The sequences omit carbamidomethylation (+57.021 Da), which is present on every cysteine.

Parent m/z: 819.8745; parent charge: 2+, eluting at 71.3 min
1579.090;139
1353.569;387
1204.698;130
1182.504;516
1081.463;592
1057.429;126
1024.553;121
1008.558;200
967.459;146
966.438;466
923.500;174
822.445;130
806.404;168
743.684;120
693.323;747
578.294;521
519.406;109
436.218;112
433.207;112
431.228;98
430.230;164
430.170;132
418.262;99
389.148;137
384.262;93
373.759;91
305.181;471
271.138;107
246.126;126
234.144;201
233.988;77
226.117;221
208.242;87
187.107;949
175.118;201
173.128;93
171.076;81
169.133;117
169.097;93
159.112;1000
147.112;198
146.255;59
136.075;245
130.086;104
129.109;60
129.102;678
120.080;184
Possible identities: {"SVVGNTDCIDCIASK": "99%"}
Formula: C65H111N19O26S2; Error: -2.7 ppm; Explained intensity: 66%; Measured neutral mass: 1637.734 Da; Residues whose order the peaks leave open: S1-V2, G4-N5
Labelled peaks:
- 159.112: a2
- 187.107: b2
- 693.323: y6
- 129.102: y1-H2O
- 1081.463: y9
- 578.294: y5
- 1182.504: y10
- 305.181: y3
- 966.438: y8
- 1353.569: y12
- 234.144: y2
- 147.112: y1
- 806.404: y7
- 389.148: int DCI
- 271.138: int VGN
- 130.086: y1-NH3
- 418.262: y4
- 169.097: b2-H2O

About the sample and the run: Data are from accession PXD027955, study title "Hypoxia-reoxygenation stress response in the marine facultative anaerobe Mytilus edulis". Biological source: Mytilus edulis. The sample: material: digestive gland mitochondria; extract: phosphoprotein enrichment; treatment: normoxic control. Protease for the digest: trypsin. Measured on Q Exactive.